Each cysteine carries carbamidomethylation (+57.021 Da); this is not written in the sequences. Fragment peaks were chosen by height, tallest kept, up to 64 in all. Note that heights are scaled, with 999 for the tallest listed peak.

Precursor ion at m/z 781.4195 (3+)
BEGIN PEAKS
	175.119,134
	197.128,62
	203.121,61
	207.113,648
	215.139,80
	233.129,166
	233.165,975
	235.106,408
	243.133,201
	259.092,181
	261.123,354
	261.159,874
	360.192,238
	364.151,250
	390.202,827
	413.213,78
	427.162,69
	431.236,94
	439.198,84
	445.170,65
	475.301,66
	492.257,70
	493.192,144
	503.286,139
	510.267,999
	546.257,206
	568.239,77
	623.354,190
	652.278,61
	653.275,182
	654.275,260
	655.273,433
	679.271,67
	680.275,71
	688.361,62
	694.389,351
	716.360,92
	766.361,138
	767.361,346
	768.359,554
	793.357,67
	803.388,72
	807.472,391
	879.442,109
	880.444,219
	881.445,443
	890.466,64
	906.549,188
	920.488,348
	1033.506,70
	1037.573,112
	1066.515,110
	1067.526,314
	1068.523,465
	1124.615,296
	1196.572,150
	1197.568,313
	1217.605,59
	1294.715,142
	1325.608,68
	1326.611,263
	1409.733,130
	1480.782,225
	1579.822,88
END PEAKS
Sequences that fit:
1) FLELPYVADGLSMVIALPHEK, probability 0.99
Molecular formula: C110H172N24O30S
Theoretical neutral mass: 2341.2392 Da
Precursor error: -1.1 ppm
Share of listed intensity explained: 55%
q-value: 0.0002
Protein match: Serpin domain-containing protein (PSYICH_LOCUS8965, A0A9P0GFL0)
Residues: 238-258
Taxon: Psylliodes chrysocephalus
Measured neutral mass: 2341.237 Da
Fragment annotation:
207.113 y3++
215.139 LE-CO internal
233.129 PY-CO internal
233.165 a2
243.133 LE internal
261.123 PY internal
261.159 b2
360.192 PYV internal
390.202 b3
413.213 y3
492.257 y4-H2O
503.286 b4
510.267 y4
546.257 PYVAD internal
623.354 y5
694.389 y6
807.472 y7
906.549 y8
920.488 y17++
1037.573 y9
1124.615 y10
1294.715 y12
1409.733 y13
1480.782 y14

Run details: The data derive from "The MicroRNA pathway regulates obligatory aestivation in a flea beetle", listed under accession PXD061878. The biological material was derived from Psylliodes chrysocephalus. Sample details: material: whole body, adult females (pool of 4). Digested with trypsin. Instrument: Q Exactive, HCD.